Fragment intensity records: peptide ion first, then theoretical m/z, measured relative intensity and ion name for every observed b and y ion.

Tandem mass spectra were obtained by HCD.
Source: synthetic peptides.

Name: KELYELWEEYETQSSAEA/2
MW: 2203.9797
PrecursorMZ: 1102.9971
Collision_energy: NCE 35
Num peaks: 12
219.0975 26 y2
258.1448 42 b2
290.1347 11 y3
371.2289 44 b3
534.2922 35 b4
610.7953 14 b9++
663.3348 67 b5
776.4189 100 b6
962.4982 79 b7
1091.5408 46 b8
1220.5834 58 b9
1383.6467 24 b10

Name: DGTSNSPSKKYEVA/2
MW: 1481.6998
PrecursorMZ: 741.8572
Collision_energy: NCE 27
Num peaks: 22
189.1234 10 y2
274.1034 11 b3
318.1660 3 y3
361.1354 4 b4
475.1783 4 b5
501.7462 3 b10++
561.7931 8 y10++
562.2103 10 b6
583.2778 9 b11++
605.3091 10 y11++
609.3243 8 y5
647.7991 59 b12++
655.8329 4 y12++
684.3437 45 y13++
697.3333 100 b13++
737.4192 3 y6
921.5040 26 y8
1002.4850 13 b10
1008.5360 13 y9
1122.5790 6 y10
1165.5483 9 b11
1294.5909 6 b12

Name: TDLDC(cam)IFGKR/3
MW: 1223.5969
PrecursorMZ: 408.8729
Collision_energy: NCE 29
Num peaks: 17
175.1190 32 y1
217.0819 25 b2
254.1555 5 y4++
303.2139 5 y2
310.6976 1 y5++
330.1660 1 b3
360.2354 42 y3
390.7129 34 y6++
445.1929 3 b4
448.2263 39 y7++
504.7684 29 y8++
507.3038 100 y4
562.2819 21 y9++
605.2236 1 b5
620.3879 41 y5
780.4185 36 y6
895.4454 48 y7

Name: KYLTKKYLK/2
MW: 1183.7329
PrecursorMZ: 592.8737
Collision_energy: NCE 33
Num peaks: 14
147.1128 41 y1
260.1969 33 y2
292.1656 20 b2
405.2496 13 b3
423.2602 13 y3
519.8209 20 b8++
528.8262 30 y8++
634.3923 52 b5
679.4501 27 y5
780.4978 49 y6
893.5818 89 y7
925.5505 22 b7
1038.6346 26 b8
1056.6451 100 y8

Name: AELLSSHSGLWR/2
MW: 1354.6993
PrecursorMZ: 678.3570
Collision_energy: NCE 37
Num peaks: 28
175.1190 16 y1
201.0870 100 b2
314.1711 38 b3
361.1983 7 y2
369.6927 1 b7++
378.2010 13 y6++
413.2087 1 b8++
421.7170 6 y7++
427.2551 2 b4
465.2330 11 y8++
474.2823 2 y3
514.2871 1 b5
521.7751 8 y9++
531.3038 14 y4
578.3171 4 y10++
601.3192 3 b6
618.3358 34 y5
642.8384 1 y11++
738.3781 4 b7
755.3947 22 y6
825.4101 2 b8
842.4268 27 y7
882.4316 1 b9
929.4588 69 y8
995.5156 1 b10
1042.5428 25 y9
1155.6270 8 y10
1284.6696 1 y11

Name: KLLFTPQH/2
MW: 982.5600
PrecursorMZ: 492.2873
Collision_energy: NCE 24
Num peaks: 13
156.0768 84 y1
242.1863 26 b2
284.1353 3 y2
355.2704 23 b3
381.1881 68 y3
482.2358 38 y4
502.3388 17 b4
603.3865 19 b5
629.3042 41 y5
700.4392 3 b6
742.3882 100 y6
828.4978 56 b7
855.4723 62 y7

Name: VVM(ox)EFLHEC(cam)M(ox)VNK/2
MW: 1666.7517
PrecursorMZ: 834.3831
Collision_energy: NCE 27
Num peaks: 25
147.1128 26 y1
199.1441 30 b2
261.1557 60 y2
346.1795 30 b3
360.2242 17 y3
475.2221 28 b4
597.2758 7 y9++
622.2905 28 b5
654.7747 8 b10++
661.7970 13 y10++
667.2902 20 y5
735.3147 96 y11++
784.8489 36 y12++
796.3328 45 y6
872.4335 23 b7
933.3917 100 y7
1001.4761 17 b8
1046.4757 40 y8
1161.5067 14 b9
1193.5442 32 y9
1308.5421 19 b10
1322.5868 19 y10
1407.6106 34 b11
1469.6222 14 y11
1521.6534 13 b12

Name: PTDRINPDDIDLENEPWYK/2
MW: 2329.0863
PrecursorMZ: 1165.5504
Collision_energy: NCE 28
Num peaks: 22
310.1761 20 y2
496.2554 5 y3
583.3198 5 b5
593.3082 100 y4
697.3628 23 b6
836.3937 18 y6
869.4000 11 b15++
909.4424 33 b8
917.9263 6 b16++
965.4363 14 y7
1008.9867 24 y16++
1010.9660 4 b17++
1024.4694 46 b9
1078.5204 32 y8
1092.4977 6 b18++
1137.5535 14 b10
1193.5474 6 y9
1252.5804 41 b11
1306.6313 21 y10
1421.6583 15 y11
1494.7070 5 b13
1737.7926 13 b15

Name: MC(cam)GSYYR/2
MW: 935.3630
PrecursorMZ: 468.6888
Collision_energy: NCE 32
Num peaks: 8
175.1190 18 y1
292.0784 8 b2
338.1823 11 y2
403.1685 7 y6++
501.2456 8 y3
588.2776 15 y4
645.2991 100 y5
805.3298 75 y6